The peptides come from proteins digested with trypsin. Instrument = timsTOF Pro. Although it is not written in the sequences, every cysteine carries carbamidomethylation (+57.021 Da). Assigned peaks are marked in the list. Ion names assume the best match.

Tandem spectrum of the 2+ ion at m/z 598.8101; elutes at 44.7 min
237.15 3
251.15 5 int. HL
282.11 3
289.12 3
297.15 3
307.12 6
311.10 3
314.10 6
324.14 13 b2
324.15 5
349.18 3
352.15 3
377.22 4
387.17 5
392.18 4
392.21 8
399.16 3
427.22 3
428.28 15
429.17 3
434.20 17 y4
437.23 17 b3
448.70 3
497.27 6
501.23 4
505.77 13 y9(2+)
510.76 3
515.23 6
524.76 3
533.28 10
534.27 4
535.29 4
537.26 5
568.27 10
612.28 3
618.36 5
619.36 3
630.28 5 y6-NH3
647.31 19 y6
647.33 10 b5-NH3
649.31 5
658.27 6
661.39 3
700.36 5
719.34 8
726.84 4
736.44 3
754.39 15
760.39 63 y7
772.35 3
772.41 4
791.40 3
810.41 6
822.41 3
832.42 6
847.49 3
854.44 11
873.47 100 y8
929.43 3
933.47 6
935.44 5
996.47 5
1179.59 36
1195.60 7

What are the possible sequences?
WHLLNVGSDR - near certain, 99%